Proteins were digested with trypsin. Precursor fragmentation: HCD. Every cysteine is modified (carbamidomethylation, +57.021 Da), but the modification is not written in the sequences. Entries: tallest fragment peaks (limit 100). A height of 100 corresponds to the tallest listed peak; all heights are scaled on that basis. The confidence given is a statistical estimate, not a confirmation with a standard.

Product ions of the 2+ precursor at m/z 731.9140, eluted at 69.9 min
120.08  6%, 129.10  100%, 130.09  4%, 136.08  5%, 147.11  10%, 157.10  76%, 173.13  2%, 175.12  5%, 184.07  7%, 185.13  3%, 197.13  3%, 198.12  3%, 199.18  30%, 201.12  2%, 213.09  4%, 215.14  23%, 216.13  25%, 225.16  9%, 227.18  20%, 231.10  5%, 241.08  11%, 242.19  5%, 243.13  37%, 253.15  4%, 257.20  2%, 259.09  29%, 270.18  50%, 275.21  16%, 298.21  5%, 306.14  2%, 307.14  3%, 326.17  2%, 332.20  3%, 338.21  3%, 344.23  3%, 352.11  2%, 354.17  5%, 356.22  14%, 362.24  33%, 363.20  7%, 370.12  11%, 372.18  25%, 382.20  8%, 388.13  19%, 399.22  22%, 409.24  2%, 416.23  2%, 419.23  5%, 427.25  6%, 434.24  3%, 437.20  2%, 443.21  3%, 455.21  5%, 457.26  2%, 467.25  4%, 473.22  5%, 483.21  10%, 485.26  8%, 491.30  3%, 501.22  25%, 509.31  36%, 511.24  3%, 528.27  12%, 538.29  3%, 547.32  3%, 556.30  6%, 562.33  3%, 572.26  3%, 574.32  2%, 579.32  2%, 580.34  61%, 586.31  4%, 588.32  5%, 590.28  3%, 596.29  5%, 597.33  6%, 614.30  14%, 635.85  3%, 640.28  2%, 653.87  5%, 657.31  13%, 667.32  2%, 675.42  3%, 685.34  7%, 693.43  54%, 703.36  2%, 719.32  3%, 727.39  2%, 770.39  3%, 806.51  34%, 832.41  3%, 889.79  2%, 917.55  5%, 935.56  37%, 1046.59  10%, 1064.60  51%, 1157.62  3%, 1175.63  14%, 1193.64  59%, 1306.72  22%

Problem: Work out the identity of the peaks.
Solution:
mz,ion
147.11,y1+
275.21,y2+
362.24,y3+
509.31,y4+
580.34,y5+
693.43,y6+
806.51,y7+
935.56,y8+
1064.60,y9+
1193.64,y10+
597.33,y10++
1306.72,y11+
653.87,y11++
157.10,b1+
270.18,b2+
399.22,b3+
528.27,b4+
657.31,b5+
770.39,b6+
130.09,y1-NH3+
257.20,y2-H2O+
344.23,y3-H2O+
491.30,y4-H2O+
562.33,y5-H2O+
675.42,y6-H2O+
917.55,y8-H2O+
1046.59,y9-H2O+
1175.63,y10-H2O+
588.32,y10-H2O++
129.10,a1+
242.19,a2+
185.13,IA internal
198.12,SK-H2O internal
199.18,II-CO internal
215.14,LE-CO internal
216.13,SK internal
227.18,II internal
231.10,EE-CO internal
241.08,EE-H2O internal
243.13,LE internal
259.09,EE internal
298.21,IIA internal
306.14,AFS internal
332.20,IAF internal
338.21,EII-H2O internal
354.17,LEE-H2O internal
356.22,EII internal
363.20,FSK internal
370.12,EEE-H2O internal
372.18,LEE internal
388.13,EEE internal
419.23,IAFS internal
427.25,EIIA internal
434.24,AFSK internal
485.26,EEII internal
501.22,LEEE internal
120.08,imm(F)

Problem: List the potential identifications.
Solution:
- [Carbamyl]-LLEEEIIAFSKK - 99%

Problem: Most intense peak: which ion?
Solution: At m/z 129.10: a1+, corresponding to the first residue (L), charge 1+, minus CO.